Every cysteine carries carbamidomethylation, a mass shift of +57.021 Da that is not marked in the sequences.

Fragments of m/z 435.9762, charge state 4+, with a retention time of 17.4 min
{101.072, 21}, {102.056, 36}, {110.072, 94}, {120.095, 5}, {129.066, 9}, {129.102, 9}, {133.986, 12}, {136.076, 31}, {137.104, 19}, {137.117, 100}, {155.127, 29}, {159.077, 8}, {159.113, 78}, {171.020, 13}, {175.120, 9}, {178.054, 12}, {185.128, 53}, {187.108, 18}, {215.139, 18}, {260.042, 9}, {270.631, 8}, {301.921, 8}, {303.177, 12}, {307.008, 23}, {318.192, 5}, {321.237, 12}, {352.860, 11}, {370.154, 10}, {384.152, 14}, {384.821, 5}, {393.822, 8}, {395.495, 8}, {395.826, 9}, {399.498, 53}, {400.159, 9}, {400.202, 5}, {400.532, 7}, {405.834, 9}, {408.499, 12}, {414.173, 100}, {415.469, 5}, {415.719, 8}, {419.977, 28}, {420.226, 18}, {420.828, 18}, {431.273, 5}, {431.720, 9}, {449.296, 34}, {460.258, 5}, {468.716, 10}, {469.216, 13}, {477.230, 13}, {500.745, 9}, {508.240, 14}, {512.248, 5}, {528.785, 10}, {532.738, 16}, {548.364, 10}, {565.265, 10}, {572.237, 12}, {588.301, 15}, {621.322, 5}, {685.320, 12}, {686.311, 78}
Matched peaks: y1 at 185.128 | y2 at 321.237 | y3 at 449.296 | y4 at 548.364 | y7(2+) at 460.258 | y8(2+) at 528.785 | y8(3+) at 352.860 | b4 at 572.237 | b5 at 685.320 | b7(2+) at 468.716 | b4-CH4SO at 508.240 | b5-CH4SO at 621.322 | prec-CH4SO(4+) at 419.977 | prec-NH3(4+) at 431.720 | Imm-Q at 101.072 | Imm-E at 102.056 | Imm-H at 110.072 | prec-CH4SO(4+) isotope at 420.226
Call: R[+10.0083]M[+15.9949]EELHNQEVQK[+8.0142]R[+10.0083] (99%)
Mods: a heavy SILAC label on R1, oxidation on M2, a heavy SILAC label on K12 and a heavy SILAC label on R13 | Error: +1.5 ppm | Backbone bonds with an ion: 8 of 12 | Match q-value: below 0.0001 | From protein: Non-POU domain-containing octamer-binding protein (NONO, Q15233) | Protein positions: 325-337 | Neutral mass: 1739.876 Da | Stretches of unproven order: R1-E4, Q8-E9

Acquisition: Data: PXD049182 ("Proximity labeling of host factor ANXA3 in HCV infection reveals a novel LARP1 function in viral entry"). Digested with trypsin. Acquired on Q Exactive with HCD.